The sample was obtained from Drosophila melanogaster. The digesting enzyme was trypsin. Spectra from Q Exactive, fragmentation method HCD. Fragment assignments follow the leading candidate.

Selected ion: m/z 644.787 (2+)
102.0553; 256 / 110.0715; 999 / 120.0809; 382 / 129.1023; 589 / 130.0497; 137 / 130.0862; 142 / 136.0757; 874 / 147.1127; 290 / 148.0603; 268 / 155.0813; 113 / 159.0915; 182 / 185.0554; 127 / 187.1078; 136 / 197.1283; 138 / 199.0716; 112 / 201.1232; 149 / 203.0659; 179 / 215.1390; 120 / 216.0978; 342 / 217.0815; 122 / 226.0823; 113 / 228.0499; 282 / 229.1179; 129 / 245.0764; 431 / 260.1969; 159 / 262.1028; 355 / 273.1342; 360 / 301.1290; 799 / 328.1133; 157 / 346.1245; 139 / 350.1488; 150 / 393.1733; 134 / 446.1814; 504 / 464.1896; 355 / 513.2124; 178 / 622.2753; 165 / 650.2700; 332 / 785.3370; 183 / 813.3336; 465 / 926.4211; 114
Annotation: 102.0553 -> immonium E | 110.0715 -> immonium H | 130.0497 -> y1-H2O | 136.0757 -> immonium Y | 148.0603 -> y1 | 159.0915 -> immonium W | 197.1283 -> internal-LT-H2O | 215.1390 -> internal-LT | 216.0978 -> internal-TN | 245.0764 -> y2-NH3 | 262.1028 -> y2 | 273.1342 -> a2 | 301.1290 -> b2 | 346.1245 -> y3-NH3 | 350.1488 -> internal-YW | 446.1814 -> b3-H2O | 464.1896 -> b3 | 513.2124 -> internal-YYW | 622.2753 -> y5-NH3 | 650.2700 -> b4 | 785.3370 -> a5 | 813.3336 -> b5 | 926.4211 -> b6
Putative peptide: HYYWYLTNE - 99%
Order not shown by the fragments: H1-Y2